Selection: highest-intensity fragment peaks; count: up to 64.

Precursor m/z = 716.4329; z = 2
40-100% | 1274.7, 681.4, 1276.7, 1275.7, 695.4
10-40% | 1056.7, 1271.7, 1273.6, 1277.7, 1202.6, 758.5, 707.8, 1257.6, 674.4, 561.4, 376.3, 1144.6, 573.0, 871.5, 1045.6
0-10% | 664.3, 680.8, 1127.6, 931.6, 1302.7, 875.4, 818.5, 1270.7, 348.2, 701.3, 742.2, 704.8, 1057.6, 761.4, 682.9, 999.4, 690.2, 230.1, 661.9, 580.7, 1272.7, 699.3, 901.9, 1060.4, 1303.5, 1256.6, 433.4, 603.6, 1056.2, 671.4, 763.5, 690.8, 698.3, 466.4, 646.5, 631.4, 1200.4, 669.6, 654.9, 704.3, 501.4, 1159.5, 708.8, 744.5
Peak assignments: {"501.4": "y4", "671.4": "y6", "758.5": "y7", "871.5": "y8", "1056.7": "y10", "376.3": "b1", "433.4": "b2", "561.4": "b3", "674.4": "b4", "761.4": "b5", "818.5": "b6", "931.6": "b7", "1045.6": "b8", "1144.6": "b9", "744.5": "b5-NH3", "1127.6": "b9-NH3", "348.2": "a1", "646.5": "a4", "707.8": "precursor-H2O^2", "1057.6": "y10+i"}
Putative peptide: [TMTpro]-AGQISGLNVLR (0.99)
Chemical formula: C56[13C]7H111N17[15N]2O18 | Bond coverage: 9 of 10 | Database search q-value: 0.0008 | From protein: Stress-70 protein, mitochondrial (Hspa9, P38647) | Position in protein: 208-218 | Protein's organism: Mus musculus | Order not fixed by the main ion series: L10-R11

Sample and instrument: The biological material was derived from Mus musculus. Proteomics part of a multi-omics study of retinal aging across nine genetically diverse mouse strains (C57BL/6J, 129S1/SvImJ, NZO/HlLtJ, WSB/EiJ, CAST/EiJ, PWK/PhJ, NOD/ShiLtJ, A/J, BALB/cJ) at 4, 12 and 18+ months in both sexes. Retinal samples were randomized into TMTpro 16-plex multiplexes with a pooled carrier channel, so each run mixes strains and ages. The digesting enzyme was trypsin. How were the spectra acquired? On Orbitrap Eclipse, using CID. Low-resolution MS/MS; allow 0.5 m/z on fragment masses.